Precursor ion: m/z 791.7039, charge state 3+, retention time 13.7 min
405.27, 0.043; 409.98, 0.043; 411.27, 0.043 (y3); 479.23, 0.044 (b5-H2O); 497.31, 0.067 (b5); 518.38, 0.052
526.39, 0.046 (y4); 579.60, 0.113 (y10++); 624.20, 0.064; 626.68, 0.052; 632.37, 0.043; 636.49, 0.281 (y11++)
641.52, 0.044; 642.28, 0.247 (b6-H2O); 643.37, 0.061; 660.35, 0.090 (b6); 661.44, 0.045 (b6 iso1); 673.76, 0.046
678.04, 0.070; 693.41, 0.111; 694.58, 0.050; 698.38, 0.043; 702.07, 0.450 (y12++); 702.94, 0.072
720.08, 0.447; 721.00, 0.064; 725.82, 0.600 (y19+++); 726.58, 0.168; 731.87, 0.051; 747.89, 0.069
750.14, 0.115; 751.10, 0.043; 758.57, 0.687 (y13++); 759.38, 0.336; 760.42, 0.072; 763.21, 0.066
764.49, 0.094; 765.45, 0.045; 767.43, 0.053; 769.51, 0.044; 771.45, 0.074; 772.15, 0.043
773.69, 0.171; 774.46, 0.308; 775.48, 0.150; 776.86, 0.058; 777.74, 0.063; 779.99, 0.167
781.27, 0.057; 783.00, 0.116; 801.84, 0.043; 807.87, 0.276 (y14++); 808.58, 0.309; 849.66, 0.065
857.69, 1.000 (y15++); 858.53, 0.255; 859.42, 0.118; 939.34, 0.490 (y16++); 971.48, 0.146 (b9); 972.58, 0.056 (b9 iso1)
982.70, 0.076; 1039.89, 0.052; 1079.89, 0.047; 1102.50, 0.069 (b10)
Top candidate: [-17.0265]-QSPNSYVVIMNGSC[+57.0215]VEVDVHR 99%
Chemical formula: C100H157N29O34S2
Explained intensity: 51%
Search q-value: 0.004
From protein: Acetyl-CoA carboxylase 1 (Acaca, Q5SWU9)
Location: 687-707
Species: Mus musculus
Measured neutral mass: 2372.090 Da
Residues whose order the peaks leave open: Q1-S2, P3-S5, G12-V17, V19-R21

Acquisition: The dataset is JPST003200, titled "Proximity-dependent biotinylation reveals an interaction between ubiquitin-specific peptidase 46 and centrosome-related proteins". The biological material was derived from Mus musculus. Sample conditions: strain: Neuro2a; material: cells; treatment: biotin; extract: streptavidin pull-down, SDS-PAGE gel slice, in-gel trypsin digest; method: nanoLC C18, LTQ-Orbitrap Velos Pro, data-dependent CID. Proteins were proteolysed with trypsin. Fragment m/z values are accurate only to about 0.5.